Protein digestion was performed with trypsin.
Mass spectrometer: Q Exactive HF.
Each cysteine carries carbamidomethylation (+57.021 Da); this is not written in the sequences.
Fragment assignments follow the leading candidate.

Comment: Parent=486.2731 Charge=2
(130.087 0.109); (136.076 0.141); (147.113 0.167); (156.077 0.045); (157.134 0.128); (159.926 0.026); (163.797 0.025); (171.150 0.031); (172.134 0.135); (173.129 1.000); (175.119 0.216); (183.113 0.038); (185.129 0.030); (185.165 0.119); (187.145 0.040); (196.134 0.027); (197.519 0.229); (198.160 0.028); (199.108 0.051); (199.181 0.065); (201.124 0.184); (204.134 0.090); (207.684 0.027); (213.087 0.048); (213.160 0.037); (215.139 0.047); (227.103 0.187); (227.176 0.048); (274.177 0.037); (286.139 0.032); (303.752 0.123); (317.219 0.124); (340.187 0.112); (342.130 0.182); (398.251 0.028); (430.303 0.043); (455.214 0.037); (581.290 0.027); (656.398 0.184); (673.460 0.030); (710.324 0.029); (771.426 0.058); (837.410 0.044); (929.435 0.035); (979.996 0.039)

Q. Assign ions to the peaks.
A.
173.13 a2
227.10 internal PE
201.12 b2
656.40 y6
342.13 internal DPE
147.11 y1
317.22 y3
340.19 internal PEI
130.09 y1-NH3
204.13 y2
199.18 internal IL-CO
771.43 y7
199.11 internal PE-CO
213.09 internal DP
227.18 internal IL
430.30 y4
183.11 b2-H2O
455.21 internal IDPE

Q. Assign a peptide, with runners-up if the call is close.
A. SIDPEILGK 99%

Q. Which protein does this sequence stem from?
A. N-acetylglucosamine-6-sulfatase (GNS, A0A3Q2I189), residues 495 to 503.

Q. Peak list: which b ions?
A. b2.